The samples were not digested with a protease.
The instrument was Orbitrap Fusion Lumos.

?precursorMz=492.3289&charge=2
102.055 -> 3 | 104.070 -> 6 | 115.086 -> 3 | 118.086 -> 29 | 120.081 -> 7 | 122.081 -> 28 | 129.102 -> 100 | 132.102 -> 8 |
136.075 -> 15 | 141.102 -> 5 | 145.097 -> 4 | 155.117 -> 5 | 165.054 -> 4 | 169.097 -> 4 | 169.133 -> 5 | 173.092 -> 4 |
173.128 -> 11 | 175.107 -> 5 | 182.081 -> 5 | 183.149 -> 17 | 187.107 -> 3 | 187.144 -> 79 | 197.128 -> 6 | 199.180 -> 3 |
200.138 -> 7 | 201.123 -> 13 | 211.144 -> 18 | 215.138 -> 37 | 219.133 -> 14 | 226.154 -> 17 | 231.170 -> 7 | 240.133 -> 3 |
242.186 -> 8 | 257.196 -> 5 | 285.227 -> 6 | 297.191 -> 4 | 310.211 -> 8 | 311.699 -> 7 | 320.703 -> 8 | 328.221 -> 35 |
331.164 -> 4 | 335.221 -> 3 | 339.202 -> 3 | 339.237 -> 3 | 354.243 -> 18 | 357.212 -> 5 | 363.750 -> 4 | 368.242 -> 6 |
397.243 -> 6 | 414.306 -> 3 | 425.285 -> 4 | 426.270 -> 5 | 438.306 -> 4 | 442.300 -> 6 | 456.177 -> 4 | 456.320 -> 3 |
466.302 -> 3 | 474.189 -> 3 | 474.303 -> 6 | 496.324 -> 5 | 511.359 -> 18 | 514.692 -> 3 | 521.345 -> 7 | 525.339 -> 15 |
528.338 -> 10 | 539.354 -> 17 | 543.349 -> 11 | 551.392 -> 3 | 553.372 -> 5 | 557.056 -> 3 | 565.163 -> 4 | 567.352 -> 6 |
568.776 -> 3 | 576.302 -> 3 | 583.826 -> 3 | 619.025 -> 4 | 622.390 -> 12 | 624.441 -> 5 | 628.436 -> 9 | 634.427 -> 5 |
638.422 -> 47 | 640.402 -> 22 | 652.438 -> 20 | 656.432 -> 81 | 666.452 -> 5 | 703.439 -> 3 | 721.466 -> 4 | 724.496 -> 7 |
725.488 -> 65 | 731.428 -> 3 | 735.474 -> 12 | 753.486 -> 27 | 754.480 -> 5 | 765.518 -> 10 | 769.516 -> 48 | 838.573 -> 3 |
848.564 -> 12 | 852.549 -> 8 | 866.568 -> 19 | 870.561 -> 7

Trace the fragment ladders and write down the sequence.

The precursor ion (m/z 492.3289, charge 2+) has a neutral mass of 982.643 Da.

The y ions, taken from the C-terminus, build up from water plus a proton (19.018):
y1 118.086: +99.068 = V
y2 231.170: +113.084 = L/I
y? 528.338: +297.168 = a gap, left open
y? 769.516: +241.178 = a gap that fits K + L/I (order open)
The whole peptide (MH+) lies 214.13 above the last y ion, matching a gap that fits L/I + T (order open)

b series, N-terminal residue first, counted from a proton (1.007):
b2 215.138: +214.131 = a gap that fits L/I + T (order open)
b3 328.221: +113.083 = L/I
b4 456.320: +128.099 = K
b5 543.349: +87.029 = S
b6 656.432: +113.083 = L/I
b7 753.486: +97.054 = P
b8 866.568: +113.082 = L/I
Difference between MH+ less water and the last b ion: 99.07 = V

Reading, N- to C-terminus: [214.131]LKSLPLV (unresolved stretches are given as masses). L = Leu or Ile.

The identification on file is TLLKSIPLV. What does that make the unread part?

TL accounts for the 214.131 gap (calc. 214.132).
Its calculated mass is 982.643 Da, and the precursor gives 982.643.

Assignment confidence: almost certain, 98%
Identified fragments: 118.086 = y1; 231.170 = y2; 528.338 = y5; 769.516 = y7; 215.138 = b2; 328.221 = b3; 456.320 = b4; 543.349 = b5; 656.432 = b6; 753.486 = b7; 866.568 = b8; 197.128 = b2-H2O; 310.211 = b3-H2O; 438.306 = b4-H2O; 525.339 = b5-H2O; 638.422 = b6-H2O; 735.474 = b7-H2O; 368.242 = b7-H2O 2+; 848.564 = b8-H2O; 187.144 = a2; 628.436 = a6; 725.488 = a7; 838.573 = a8; 173.128 = internal SI-CO; 183.149 = internal IP-CO; 201.123 = internal SI; 211.144 = internal IP; 242.186 = internal LK; 426.270 = internal KSIP; 442.300 = internal LLKS